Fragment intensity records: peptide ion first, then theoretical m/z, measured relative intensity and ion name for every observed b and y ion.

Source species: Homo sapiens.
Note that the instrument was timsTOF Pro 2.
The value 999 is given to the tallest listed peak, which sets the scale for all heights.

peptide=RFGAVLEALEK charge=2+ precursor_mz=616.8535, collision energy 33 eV
460.277 ... 780 (y4); 531.304 ... 999 (b5); 644.388 ... 932 (b6);
773.430 ... 989 (b7); 844.468 ... 619 (b8); 929.530 ... 837 (y9);
957.552 ... 799 (b9); 1086.594 ... 771 (b10)

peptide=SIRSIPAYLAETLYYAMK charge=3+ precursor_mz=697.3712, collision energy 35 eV
327.700 ... 302 (b6++); 349.190 ... 415 (y3); 357.224 ... 362 (b3);
363.219 ... 370 (b7++); 444.257 ... 177 (b4); 444.751 ... 362 (b8++);
501.293 ... 580 (b9++); 512.254 ... 604 (y4); 536.811 ... 483 (b10++);
545.268 ... 451 (y9++); 557.341 ... 600 (b5); 601.332 ... 350 (b11++);
651.856 ... 516 (b12++); 654.393 ... 149 (b6); 675.317 ... 334 (y5);
725.430 ... 669 (b7); 788.401 ... 226 (y6); 888.494 ... 999 (b8);
889.449 ... 838 (y7); 1001.578 ... 592 (b9); 1018.491 ... 516 (y8);
1072.615 ... 383 (b10); 1089.529 ... 125 (y9); 1201.658 ... 286 (b11);
1202.613 ... 346 (y10); 1302.705 ... 36 (b12); 1365.676 ... 338 (y11);
1436.713 ... 500 (y12)

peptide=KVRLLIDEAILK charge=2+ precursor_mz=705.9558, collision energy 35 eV
260.197 ... 884 (y2); 373.281 ... 700 (y3); 444.318 ... 999 (y4);
573.361 ... 528 (y5); 688.388 ... 656 (y6); 723.524 ... 325 (b6);
838.551 ... 395 (b7); 967.594 ... 146 (b8); 1027.640 ... 503 (y9);
1038.631 ... 401 (b9); 1151.715 ... 134 (b10); 1264.799 ... 420 (b11);
1282.809 ... 604 (y11)

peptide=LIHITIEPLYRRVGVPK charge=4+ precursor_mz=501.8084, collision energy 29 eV
364.234 ... 763 (b3); 400.255 ... 903 (y4); 459.276 ... 412 (b8++);
477.318 ... 361 (b4); 487.798 ... 522 (y8++); 578.366 ... 321 (b5);
592.867 ... 502 (y10++); 597.350 ... 266 (b10++); 657.388 ... 562 (y11++);
691.450 ... 457 (b6); 713.930 ... 477 (y12++); 764.454 ... 999 (y13++);
820.493 ... 296 (b7); 820.996 ... 934 (y14++)

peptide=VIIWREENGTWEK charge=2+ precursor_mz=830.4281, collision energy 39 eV
276.155 ... 876 (y2); 462.235 ... 761 (y3); 563.282 ... 768 (y4);
620.304 ... 999 (y5); 668.424 ... 377 (b5); 734.347 ... 500 (y6);
992.432 ... 522 (y8); 1198.621 ... 423 (b10); 1334.612 ... 423 (y10);
1384.701 ... 553 (b11); 1447.696 ... 400 (y11); 1513.743 ... 922 (b12)

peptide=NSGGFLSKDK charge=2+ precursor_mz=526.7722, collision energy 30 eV
316.125 ... 999 (b4); 390.235 ... 723 (y3); 590.351 ... 843 (y5);
851.462 ... 376 (y8); 938.494 ... 779 (y9)

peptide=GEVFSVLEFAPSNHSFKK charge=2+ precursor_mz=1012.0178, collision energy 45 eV
422.276 ... 764 (y3); 509.308 ... 578 (y4); 520.240 ... 833 (b5);
732.393 ... 999 (b7); 847.442 ... 598 (y7); 861.435 ... 255 (b8);
944.495 ... 940 (y8); 1015.532 ... 783 (y9); 1079.541 ... 656 (b10);
1162.600 ... 333 (y10); 1291.643 ... 362 (y11)

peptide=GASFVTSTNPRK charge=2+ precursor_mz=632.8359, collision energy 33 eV
363.166 ... 469 (b4); 400.267 ... 330 (y3); 462.235 ... 426 (b5);
563.282 ... 200 (b6); 615.357 ... 265 (y5); 650.314 ... 430 (b7);
702.389 ... 482 (y6); 751.362 ... 230 (b8); 803.437 ... 999 (y7);
902.505 ... 760 (y8); 1049.574 ... 421 (y9); 1118.559 ... 295 (b11);
1136.606 ... 313 (y10)